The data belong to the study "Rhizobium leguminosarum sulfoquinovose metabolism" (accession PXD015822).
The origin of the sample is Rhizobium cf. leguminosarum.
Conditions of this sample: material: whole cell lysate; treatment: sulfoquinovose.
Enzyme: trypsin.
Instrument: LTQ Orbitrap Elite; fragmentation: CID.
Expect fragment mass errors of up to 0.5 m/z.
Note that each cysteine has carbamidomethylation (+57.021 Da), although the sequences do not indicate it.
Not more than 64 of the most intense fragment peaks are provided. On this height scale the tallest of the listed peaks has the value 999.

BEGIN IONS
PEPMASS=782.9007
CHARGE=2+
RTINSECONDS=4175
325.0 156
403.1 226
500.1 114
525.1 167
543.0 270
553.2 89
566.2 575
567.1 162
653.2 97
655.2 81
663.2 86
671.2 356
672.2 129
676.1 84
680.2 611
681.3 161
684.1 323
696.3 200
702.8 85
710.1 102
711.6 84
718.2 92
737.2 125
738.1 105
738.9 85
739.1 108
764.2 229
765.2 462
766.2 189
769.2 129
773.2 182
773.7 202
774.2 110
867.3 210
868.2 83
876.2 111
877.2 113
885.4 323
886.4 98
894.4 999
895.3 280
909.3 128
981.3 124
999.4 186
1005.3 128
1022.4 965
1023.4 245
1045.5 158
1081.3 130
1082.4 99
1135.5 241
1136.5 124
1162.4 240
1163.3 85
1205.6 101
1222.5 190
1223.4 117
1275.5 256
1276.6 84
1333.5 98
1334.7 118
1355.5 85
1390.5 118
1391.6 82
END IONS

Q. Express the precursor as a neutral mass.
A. 1563.787 Da, from (m/z − 1.00728) × 2.

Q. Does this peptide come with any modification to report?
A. No, nothing to report.

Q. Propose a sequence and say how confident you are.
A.
- AAAESLQLTNYLDR	99%

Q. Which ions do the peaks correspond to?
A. y3 = 403.1, y4 = 566.2, y5 = 680.2, y7 = 894.4, y8 = 1022.4, y9 = 1135.5, y10 = 1222.5, b6 = 543.0, b7 = 671.2, b9 = 885.4, b10 = 999.4, b11 = 1162.4, b12 = 1275.5, b13 = 1390.5, y6-NH3 = 764.2, b4-H2O = 325.0, b6-H2O = 525.1, b7-H2O = 653.2, b9-H2O = 867.3, precursor-H2O++ = 773.7, y4 M+1 = 567.1, b7 M+1 = 672.2, y5 M+1 = 681.3, b9-H2O M+1 = 868.2, b9 M+1 = 886.4, y7 M+1 = 895.3, y8 M+1 = 1023.4, y9 M+1 = 1136.5, b11 M+1 = 1163.3, y10 M+1 = 1223.4, b12 M+1 = 1276.6, b13 M+1 = 1391.6

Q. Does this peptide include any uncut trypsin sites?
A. None were missed.

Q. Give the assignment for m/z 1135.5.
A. The ion observed at m/z 1135.5 is y9. It represents the last 9 residues (LQLTNYLDR), charge 1+.

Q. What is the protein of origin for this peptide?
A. ABC transporter ATP-binding protein (ugpC, A0A179BGM6, Rhizobium leguminosarum), residues 116 to 129 (not unique: other genes encoding it, 1).

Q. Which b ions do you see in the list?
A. b6, b7, b9, b10, b11, b12 and b13.